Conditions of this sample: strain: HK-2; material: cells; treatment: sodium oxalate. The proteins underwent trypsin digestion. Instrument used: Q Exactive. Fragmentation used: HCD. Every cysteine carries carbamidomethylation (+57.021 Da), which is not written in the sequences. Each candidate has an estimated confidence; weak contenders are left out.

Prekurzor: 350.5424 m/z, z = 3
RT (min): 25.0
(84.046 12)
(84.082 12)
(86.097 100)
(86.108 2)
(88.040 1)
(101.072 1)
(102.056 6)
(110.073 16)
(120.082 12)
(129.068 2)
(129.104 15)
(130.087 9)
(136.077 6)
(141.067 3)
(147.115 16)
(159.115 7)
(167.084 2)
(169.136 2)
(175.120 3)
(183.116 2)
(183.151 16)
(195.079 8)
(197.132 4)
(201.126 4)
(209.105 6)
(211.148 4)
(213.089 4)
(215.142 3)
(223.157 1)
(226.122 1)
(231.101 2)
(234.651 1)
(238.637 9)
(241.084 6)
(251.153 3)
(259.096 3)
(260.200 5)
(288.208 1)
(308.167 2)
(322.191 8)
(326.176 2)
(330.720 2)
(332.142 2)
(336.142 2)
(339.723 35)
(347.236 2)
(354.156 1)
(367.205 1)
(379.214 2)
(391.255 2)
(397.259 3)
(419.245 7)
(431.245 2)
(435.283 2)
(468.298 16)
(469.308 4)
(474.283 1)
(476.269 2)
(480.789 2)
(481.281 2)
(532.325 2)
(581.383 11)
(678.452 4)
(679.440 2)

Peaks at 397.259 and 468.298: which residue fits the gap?
Here the gap is 71.039, a match for alanine (A) with its residue mass of 71.037.

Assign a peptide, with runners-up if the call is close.
EEIPIAHIK
Chance of being right: 99%

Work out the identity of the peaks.
mz,ion
84.046,Imm-E-H2O
84.082,Imm-K-NH3
86.097,Imm-L/I
102.056,a1
110.073,Imm-H
129.104,y1-H2O
130.087,y1-NH3
147.115,y1
183.151,int. IP-CO
209.105,int. AH
211.148,int. IP
223.157,int. HI-CO
231.101,a2
234.651,y4²⁺
241.084,b2-H2O
251.153,int. HI
259.096,b2
260.200,y2
322.191,int. IAH
339.723,y6²⁺
397.259,y3
419.245,int. PIAH
468.298,y4
581.383,y5

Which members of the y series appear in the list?
y1, y2, y3, y4, y5 and y6.

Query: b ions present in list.
b2.

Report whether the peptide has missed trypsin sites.
Count: 0.

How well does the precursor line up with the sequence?
Taking 350.5378 as the calculated m/z, the error equals +13.0 ppm.